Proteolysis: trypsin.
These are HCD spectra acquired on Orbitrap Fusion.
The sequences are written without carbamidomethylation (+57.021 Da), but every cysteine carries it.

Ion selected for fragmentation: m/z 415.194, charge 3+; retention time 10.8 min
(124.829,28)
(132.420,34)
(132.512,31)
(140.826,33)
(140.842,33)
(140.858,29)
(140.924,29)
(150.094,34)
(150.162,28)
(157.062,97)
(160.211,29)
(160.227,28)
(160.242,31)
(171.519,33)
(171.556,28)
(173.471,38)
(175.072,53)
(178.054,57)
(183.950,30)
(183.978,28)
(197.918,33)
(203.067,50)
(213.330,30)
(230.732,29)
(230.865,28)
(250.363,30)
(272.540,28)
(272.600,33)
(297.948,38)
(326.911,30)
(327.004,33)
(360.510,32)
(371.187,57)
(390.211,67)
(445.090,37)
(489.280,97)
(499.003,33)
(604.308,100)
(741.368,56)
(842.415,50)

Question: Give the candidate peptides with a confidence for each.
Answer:
1. SDAQTHDVGTGR (confidence 99%)

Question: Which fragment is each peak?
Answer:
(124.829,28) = ?
(132.420,34) = ?
(132.512,31) = ?
(140.826,33) = ?
(140.842,33) = ?
(140.858,29) = ?
(140.924,29) = ?
(150.094,34) = ?
(150.162,28) = ?
(157.062,97) = ?
(160.211,29) = ?
(160.227,28) = ?
(160.242,31) = ?
(171.519,33) = ?
(171.556,28) = ?
(173.471,38) = ?
(175.072,53) = a2
(178.054,57) = ?
(183.950,30) = ?
(183.978,28) = ?
(197.918,33) = ?
(203.067,50) = b2
(213.330,30) = ?
(230.732,29) = ?
(230.865,28) = ?
(250.363,30) = ?
(272.540,28) = ?
(272.600,33) = ?
(297.948,38) = ?
(326.911,30) = ?
(327.004,33) = ?
(360.510,32) = ?
(371.187,57) = y7++
(390.211,67) = y4
(445.090,37) = ?
(489.280,97) = y5
(499.003,33) = ?
(604.308,100) = y6
(741.368,56) = y7
(842.415,50) = y8

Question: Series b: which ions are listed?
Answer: b2.

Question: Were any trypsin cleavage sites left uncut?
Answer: No.